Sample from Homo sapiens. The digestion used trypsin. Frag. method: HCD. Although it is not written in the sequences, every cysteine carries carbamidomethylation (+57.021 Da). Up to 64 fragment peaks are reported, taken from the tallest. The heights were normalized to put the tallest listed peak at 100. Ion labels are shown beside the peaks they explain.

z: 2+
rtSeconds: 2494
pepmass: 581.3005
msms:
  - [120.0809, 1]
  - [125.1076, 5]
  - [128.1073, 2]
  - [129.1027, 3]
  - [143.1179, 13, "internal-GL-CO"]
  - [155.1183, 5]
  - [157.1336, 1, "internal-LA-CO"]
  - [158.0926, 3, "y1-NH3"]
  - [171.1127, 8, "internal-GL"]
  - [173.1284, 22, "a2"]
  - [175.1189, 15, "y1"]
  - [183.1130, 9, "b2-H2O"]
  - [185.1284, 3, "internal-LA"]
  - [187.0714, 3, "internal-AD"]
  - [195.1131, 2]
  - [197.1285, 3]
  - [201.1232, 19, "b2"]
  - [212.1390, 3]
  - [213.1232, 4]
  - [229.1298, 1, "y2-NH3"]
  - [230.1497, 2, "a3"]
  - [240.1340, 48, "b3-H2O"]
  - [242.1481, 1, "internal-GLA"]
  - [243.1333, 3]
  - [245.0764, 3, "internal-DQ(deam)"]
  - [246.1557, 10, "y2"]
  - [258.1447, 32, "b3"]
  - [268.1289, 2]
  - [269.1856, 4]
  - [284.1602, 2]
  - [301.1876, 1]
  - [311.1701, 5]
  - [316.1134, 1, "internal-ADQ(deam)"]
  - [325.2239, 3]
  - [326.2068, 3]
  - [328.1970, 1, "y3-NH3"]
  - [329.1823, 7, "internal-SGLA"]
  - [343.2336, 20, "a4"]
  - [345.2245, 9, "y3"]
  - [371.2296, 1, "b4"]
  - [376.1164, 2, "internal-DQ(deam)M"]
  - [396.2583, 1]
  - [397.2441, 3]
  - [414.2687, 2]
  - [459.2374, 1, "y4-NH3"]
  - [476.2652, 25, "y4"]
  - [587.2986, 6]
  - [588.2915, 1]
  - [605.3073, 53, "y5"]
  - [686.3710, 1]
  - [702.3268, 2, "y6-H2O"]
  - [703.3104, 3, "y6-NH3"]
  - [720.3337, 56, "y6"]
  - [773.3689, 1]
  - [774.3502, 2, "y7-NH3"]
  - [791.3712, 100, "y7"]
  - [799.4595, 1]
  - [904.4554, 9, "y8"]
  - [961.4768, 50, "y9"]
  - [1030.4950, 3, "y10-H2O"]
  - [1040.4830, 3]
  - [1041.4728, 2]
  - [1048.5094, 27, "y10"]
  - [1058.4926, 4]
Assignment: LSGLADQ(deam)MVAR
Reliability: confident, 99%
Calculated monoisotopic mass: 1160.5860 Da
Error: +0.4 ppm
Bonds covered: 10 of 10
Organism: Homo sapiens